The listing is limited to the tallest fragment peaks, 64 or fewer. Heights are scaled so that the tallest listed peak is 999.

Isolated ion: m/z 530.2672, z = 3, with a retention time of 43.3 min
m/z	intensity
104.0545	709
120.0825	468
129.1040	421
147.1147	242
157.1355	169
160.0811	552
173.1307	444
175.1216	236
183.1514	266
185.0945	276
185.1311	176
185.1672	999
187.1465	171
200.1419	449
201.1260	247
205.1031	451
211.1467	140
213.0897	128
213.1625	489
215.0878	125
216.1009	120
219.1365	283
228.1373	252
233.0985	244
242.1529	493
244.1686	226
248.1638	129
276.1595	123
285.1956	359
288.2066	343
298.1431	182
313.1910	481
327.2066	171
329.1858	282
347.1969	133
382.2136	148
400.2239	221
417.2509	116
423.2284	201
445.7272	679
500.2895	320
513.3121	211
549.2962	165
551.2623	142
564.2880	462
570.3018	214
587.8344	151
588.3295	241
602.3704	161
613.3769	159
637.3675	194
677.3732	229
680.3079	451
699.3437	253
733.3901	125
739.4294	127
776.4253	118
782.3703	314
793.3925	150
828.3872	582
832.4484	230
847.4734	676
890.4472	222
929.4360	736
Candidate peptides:
1. DPNDDKNIIM[Oxidation]EIR (high)
PTMs: oxidation on M10
Molecular formula: C65H109N19O25S
Monoisotopic mass: 1587.7563 Da
Mass error: +14.8 ppm
Matched intensity: 17%
Cleavages seen: 6 of 12
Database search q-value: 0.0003
Precursor neutral mass: 1587.780 Da
Residues whose order the peaks leave open: D1-P2, N3-I8
What each peak is:
175.1216  y1
288.2066  y2
417.2509  y3
564.2880  y4
677.3732  y5
213.0897  b2
400.2239  y3-NH3
500.2895  y4-CH4SO
613.3769  y5-CH4SO
185.0945  a2
104.0545  imm. M
Further peaks fit a co-eluting peptide: MTEEFFEK [z=2] - y1 147.1147, b2 233.0985, y2 276.1595, y3 423.2284, y4 570.3018, y5 699.3437, y6 828.3872, y7 929.4360

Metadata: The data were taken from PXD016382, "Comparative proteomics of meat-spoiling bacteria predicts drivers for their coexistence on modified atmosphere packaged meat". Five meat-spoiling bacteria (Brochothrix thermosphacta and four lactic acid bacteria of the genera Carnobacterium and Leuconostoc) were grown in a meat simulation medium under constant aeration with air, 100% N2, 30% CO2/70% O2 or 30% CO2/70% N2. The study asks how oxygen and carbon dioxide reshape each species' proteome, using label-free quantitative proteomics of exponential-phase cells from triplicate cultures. Conditions of this sample: material: bacterial cells; medium: meat simulation medium; time: exponential growth phase. The protease here was trypsin. Acquired on Q Exactive HF-X with HCD.